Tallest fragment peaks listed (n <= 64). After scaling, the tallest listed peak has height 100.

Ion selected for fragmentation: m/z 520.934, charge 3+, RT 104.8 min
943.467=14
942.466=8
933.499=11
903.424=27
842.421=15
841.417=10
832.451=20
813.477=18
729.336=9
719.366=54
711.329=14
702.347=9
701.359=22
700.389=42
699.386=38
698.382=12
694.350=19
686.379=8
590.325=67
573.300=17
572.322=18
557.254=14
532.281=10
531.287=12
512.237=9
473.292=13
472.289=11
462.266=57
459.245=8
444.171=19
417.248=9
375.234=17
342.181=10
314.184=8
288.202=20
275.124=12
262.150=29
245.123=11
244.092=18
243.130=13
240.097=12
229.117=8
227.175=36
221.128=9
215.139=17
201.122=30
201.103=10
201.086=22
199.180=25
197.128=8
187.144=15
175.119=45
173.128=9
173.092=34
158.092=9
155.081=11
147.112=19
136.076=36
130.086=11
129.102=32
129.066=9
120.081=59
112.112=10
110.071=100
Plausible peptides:
1. AEQDIATLEQSISR [near certain, 99%]
Modified residues: none | Formula: C64H109N19O26 | Explained intensity: 37% | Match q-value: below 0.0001 | From protein: Leucine-rich repeat flightless-interacting protein 2 (Lrrfip2, Q91WK0) | Protein positions: 334-347 | Organism: Mus musculus | Measured neutral mass: 1559.780 Da | Order taken from the database: A1-E2, Q3-D4
Peak identities: 158.092 (y1-NH3), 173.092 (a2), 175.119 (y1), 201.086 (b2), 245.123 (y2-NH3), 262.150 (y2), 375.234 (y3), 444.171 (b4), 462.266 (y4), 557.254 (b5), 573.300 (y5-NH3), 590.325 (y5), 701.359 (y6-H2O), 702.347 (y6-NH3), 711.329 (b7-H2O), 719.366 (y6), 729.336 (b7), 832.451 (y7), 842.421 (b8), 933.499 (y8)

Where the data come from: In terms of species, the sample is from Mus musculus. Experimental condition: material: whole brain lysate immunoprecipitate; treatment: anti-Gαo IP, GTPγS; dose: 100 µM nucleotide; extract: gel plug in-gel tryptic digest. Digestion enzyme: trypsin. Instrument of acquisition: Q Exactive Plus.